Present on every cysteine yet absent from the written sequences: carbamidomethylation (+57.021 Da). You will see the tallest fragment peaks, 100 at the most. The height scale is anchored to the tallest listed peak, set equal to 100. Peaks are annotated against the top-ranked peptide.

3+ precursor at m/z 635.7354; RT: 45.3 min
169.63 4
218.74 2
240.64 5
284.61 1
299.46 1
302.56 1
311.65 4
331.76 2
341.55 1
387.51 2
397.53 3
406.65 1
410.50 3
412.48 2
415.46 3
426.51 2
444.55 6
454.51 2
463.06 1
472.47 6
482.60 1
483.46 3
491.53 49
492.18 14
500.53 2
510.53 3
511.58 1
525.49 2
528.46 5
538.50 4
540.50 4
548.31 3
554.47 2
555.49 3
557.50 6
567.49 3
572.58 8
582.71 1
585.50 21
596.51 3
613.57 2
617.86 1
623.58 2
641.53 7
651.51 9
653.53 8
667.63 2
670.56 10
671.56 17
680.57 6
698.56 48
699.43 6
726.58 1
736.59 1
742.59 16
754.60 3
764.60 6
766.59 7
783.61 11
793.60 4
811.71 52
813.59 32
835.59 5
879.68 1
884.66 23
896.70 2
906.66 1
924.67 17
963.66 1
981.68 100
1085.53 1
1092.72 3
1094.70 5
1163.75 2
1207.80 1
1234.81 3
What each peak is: 444.55 -> y4 | 572.58 -> y5 +Q | 671.56 -> y6 +V | 742.59 -> y7 +A | 813.59 -> y8 +A | 884.66 -> y9 +A | 981.68 -> y10 +P | 491.53 -> y10++ | 1094.70 -> y11 +I | 896.70 -> y18++ | 415.46 -> b4 | 472.47 -> b5 +G | 585.50 -> b6 +L | 698.56 -> b7 +L | 811.71 -> b8 +I | 924.67 -> b9 +I | 1092.72 -> b11 +PA | 1234.81 -> b13 +AA | 667.63 -> b14++ +V | 555.49 -> y5-NH3 | 653.53 -> y6-H2O | 567.49 -> b6-H2O | 680.57 -> b7-H2O | 793.60 -> b8-H2O | 557.50 -> a6 | 670.56 -> a7 | 783.61 -> a8 | 699.43 -> b7 isotope
Peptide: IGPFGLLIIPAAAVQLLAK
Match confidence: firm
Modifications: none | Calculated monoisotopic mass: 1904.1863 Da | Mass error: -1.0 ppm | Explained intensity: 77% | Bonds covered: 13 of 18 | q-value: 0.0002 | Precursor neutral mass: 1904.184 Da | Residues whose order the peaks leave open: G2-F4, L16-K19

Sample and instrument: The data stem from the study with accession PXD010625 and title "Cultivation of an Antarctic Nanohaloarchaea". Sample conditions: run type: fraction series; organism: Candidatus Nanohaloarchaeum antarcticus with Halorubrum lacusprofundi (enrichment co-culture); material: cells (whole cell protein extract); extract: SDS-PAGE gel slice, in-gel trypsin digest; fraction: gel slice below 52 kDa. Cleaved with trypsin. The experiment used Orbitrap Fusion Lumos as its mass spectrometer. Fragments were measured at unit resolution, so match them within 0.5 m/z.